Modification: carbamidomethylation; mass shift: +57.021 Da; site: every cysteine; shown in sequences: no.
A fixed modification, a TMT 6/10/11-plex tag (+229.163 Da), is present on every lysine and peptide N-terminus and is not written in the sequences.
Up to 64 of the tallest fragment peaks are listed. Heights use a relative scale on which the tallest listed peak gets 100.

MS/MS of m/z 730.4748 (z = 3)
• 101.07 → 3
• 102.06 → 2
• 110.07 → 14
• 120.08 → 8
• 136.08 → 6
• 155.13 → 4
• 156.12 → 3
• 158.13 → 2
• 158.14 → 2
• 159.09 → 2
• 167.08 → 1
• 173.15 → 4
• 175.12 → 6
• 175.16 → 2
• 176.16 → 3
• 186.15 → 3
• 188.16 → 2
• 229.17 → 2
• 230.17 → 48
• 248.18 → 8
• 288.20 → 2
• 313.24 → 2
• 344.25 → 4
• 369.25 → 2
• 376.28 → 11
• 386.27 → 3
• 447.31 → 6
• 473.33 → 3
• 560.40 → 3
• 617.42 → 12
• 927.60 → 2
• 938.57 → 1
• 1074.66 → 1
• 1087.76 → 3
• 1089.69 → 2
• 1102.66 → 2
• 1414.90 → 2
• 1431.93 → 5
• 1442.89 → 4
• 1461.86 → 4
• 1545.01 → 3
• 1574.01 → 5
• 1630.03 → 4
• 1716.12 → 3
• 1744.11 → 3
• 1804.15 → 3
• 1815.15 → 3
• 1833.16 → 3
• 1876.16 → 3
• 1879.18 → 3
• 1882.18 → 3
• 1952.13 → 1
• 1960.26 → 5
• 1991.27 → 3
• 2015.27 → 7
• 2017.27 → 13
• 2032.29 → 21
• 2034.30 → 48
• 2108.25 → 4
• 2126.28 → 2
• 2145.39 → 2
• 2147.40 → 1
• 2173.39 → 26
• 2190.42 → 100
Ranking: {"RLQTQVFKLGLAK": "fairly high, 90%"}
Mods: only the fixed ones
Chemical formula: C93[13C]12H180N23[15N]3O23
Precursor error: -0.1 ppm
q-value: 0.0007
Source protein: Small ribosomal subunit protein uS4 (RPS9, P46781)
Taxon: Homo sapiens
Fragment assignments: Q immonium at 101.07 | F immonium at 120.08 | tag ion at 230.17 | y1 at 376.28 | b1 at 386.27 | y2 at 447.31 | y3 at 560.40 | y4 at 617.42 | b6-NH3 at 938.57 | a7 at 1074.66 | y6 at 1087.76 | b7 at 1102.66 | b8-NH3 at 1442.89 | y10-H2O at 1545.01 | b10 at 1630.03 | y12 at 1804.15

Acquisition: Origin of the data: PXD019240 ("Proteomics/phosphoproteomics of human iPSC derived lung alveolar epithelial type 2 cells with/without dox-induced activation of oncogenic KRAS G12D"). The sample originates from Homo sapiens. Digestion of the proteins employed trypsin. Spectra from Q Exactive HF-X. Where isotope peaks gave a fragment's charge, it was converted to its singly charged m/z.